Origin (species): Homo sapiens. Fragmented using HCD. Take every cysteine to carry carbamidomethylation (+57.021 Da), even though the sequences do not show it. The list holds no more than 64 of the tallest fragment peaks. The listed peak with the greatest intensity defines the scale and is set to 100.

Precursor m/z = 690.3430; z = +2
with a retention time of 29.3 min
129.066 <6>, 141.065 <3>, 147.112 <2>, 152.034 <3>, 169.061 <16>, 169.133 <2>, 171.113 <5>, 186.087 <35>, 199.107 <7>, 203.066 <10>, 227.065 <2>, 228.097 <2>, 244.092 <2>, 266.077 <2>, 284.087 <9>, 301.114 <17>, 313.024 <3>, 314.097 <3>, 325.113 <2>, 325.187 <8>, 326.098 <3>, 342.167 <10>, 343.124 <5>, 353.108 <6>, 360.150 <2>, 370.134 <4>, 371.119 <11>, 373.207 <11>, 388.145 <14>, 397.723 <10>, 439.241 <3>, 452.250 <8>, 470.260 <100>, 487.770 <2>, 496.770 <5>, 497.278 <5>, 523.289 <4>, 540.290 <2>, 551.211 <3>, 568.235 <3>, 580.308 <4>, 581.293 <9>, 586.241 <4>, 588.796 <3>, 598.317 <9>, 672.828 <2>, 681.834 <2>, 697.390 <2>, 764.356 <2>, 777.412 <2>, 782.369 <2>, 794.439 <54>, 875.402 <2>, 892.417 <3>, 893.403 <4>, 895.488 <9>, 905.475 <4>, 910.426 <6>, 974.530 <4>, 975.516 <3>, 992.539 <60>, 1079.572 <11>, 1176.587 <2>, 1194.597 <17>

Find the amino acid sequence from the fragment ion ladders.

The precursor, m/z 690.3430 with charge state 2+, has neutral mass 1378.671 Da.

With water plus a proton (19.018) as the starting point, the y ladder from the C-terminus reads:
y1 147.112: +128.094 = K
y3 373.207: +226.095 = a gap (could be E + P, in either order)
y4 470.260: +97.053 = P
y5 598.317: +128.057 = Q
y6 697.390: +99.073 = V
y7 794.439: +97.049 = P
y8 895.488: +101.049 = T
y9 992.539: +97.051 = P
y10 1079.572: +87.033 = S
y11 1194.597: +115.025 = D
Gap between the last y ion and the whole peptide (MH+): 185.08 = a gap (could be A + N, or G + Q, in either order)

b-ion series, N-terminus onward, starting at 1.007 (a proton):
b2 186.087: +185.080 = a gap (could be A + N, or G + Q, in either order)
b3 301.114: +115.027 = D
b4 388.145: +87.031 = S
b6 586.241: +198.096 = a gap (could be P + T, in either order)
b8 782.369: +196.128 = a gap (could be P + V, in either order)
b9 910.426: +128.057 = Q

Partial sequence: <185.080>DSPTPVQP<226.095>K.

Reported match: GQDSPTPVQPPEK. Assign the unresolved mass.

The gap of 185.080 is GQ, calculated 185.080.
The gap of 226.095 is PE, calculated 226.095.
Calculated mass 1378.673 Da; observed 1378.671 Da.

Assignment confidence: 99%
Interpreted peaks: 147.11 (y1), 169.06 (b2-NH3), 171.11 (int PT-CO), 186.09 (b2), 199.11 (int PT), 203.07 (int DS), 244.09 (int QD), 284.09 (b3-NH3), 301.11 (b3), 325.19 (int PVQ), 360.15 (a4), 370.13 (b4-H2O), 371.12 (b4-NH3), 373.21 (y3), 388.15 (b4), 397.72 (y7^2), 439.24 (y8-H2O^2), 452.25 (y4-H2O), 470.26 (y4), 487.77 (y9-H2O^2), 496.77 (y9^2), 523.29 (int PTPVQ), 540.29 (y10^2), 568.24 (b6-H2O), 580.31 (y5-H2O), 581.29 (y5-NH3), 586.24 (b6), 588.80 (y11-H2O^2), 598.32 (y5), 681.83 (parent-NH3^2), 697.39 (y6), 764.36 (b8-H2O), 777.41 (y7-NH3), 782.37 (b8), 794.44 (y7), 892.42 (b9-H2O), 893.40 (b9-NH3), 895.49 (y8), 910.43 (b9), 974.53 (y9-H2O), 975.52 (y9-NH3), 992.54 (y9), 1079.57 (y10), 1176.59 (y11-H2O), 1194.60 (y11)